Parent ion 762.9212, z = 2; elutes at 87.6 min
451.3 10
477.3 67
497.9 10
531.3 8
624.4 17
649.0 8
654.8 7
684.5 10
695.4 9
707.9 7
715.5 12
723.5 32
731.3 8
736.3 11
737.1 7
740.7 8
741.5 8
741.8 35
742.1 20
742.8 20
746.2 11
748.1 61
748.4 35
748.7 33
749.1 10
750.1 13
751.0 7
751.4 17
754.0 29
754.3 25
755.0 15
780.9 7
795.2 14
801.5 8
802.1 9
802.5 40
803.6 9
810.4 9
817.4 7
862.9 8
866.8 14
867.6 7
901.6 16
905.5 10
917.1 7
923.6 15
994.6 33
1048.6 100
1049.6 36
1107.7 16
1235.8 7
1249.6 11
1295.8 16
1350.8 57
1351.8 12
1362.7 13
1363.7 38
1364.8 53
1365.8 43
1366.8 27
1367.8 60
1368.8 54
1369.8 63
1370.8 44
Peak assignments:
531.3 y(4)
715.5 y(6)
802.5 y(7)
901.6 y(8)
451.3 y(8)^2
1048.6 y(9)
477.3 b(2)
624.4 b(3)
723.5 b(4)
810.4 b(5)
923.6 b(6)
994.6 b(7)
1107.7 b(8)
1235.8 b(9)
1350.8 b(10)
905.5 b(6)-H2O
695.4 a(4)
754.0 p-H2O^2
803.6 y(7) iso1
1049.6 y(9) iso1
1351.8 b(10) iso1
Call: [TMTpro]-GDFVSLALQDR
Reliability: 0.99
Chemical formula: C61[13C]7H110N16[15N]2O21; Calculated monoisotopic mass: 1523.8268 Da; Explained intensity: 38%; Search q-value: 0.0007; Source protein: Agrin (AGRN, A0A1D5QLN8); Protein positions: 1687-1697

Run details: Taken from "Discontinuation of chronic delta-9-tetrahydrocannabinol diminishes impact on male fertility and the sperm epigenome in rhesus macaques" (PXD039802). The sample was sourced from Macaca mulatta. The peptides come from proteins digested with trypsin. The spectra were recorded on Orbitrap Fusion. Fragments were measured at unit resolution, so match them within 0.5 m/z.